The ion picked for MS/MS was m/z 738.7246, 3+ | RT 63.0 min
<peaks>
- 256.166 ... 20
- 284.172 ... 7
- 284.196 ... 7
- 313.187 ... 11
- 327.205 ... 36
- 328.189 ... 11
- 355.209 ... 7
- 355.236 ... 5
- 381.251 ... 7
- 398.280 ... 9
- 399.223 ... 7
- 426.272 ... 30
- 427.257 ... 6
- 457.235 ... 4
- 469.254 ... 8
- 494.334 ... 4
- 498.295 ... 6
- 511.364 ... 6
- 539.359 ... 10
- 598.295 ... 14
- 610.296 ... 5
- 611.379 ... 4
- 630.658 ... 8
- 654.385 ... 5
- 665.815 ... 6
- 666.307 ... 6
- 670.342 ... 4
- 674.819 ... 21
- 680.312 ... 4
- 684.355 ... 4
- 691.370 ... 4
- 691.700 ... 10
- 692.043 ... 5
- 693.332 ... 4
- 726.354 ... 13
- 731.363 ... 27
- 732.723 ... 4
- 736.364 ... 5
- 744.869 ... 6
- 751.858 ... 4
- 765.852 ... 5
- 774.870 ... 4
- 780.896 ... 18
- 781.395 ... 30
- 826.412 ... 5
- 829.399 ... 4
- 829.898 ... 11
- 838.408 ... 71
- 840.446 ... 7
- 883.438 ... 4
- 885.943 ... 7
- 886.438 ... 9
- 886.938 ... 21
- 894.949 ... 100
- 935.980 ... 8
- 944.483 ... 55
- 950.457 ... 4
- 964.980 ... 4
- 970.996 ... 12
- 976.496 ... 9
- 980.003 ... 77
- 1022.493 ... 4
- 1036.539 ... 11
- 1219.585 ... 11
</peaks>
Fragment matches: 284.172 y2 +HK, 355.209 y3 +A, 469.254 y4 +N, 598.295 y5 +E, 726.354 y6 +Q, 976.496 y8 +HL, 1219.585 y10 +NE, 610.296 y10^2, 674.819 y11^2 +E, 731.363 y12^2 +I, 780.896 y13^2 +V, 838.408 y14^2 +D, 894.949 y15^2 +L, 944.483 y16^2 +V, 980.003 y17^2 +A, 1036.539 y18^2 +I, 691.370 y18^3, 256.166 b3 +AAI, 327.205 b4 +A, 426.272 b5 +V, 539.359 b6 +L, 654.385 b7 +D, 665.815 y11-H2O^2, 666.307 y11-NH3^2, 829.399 y14-H2O^2, 829.898 y14-NH3^2, 885.943 y15-H2O^2, 886.438 y15-NH3^2, 935.980 y16-NH3^2, 970.996 y17-H2O^2, 398.280 a5, 511.364 a6, 732.723 parent-H2O^3, 284.196 int(IAV), 328.189 int(VLD), 355.236 int(AIAV), 399.223 int(AVLD), 427.257 int(VLDV), 781.395 y13^2 isotope
Putative peptide: AAIAVLDVIENEHLQENAHK
Assignment confidence: confident, 99%
Elemental formula: C96H156N28O32
Share of listed intensity explained: 83%
Bonds covered: 15 of 19
Measured neutral mass: 2213.152 Da
Order not fixed by the main ion series: N11-E12, H13-L14, H19-K20

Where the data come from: Biological source: Adineta vaga. Sample details: material: whole animal soluble protein extract. The enzyme used for digestion was trypsin. Measured on timsTOF Pro.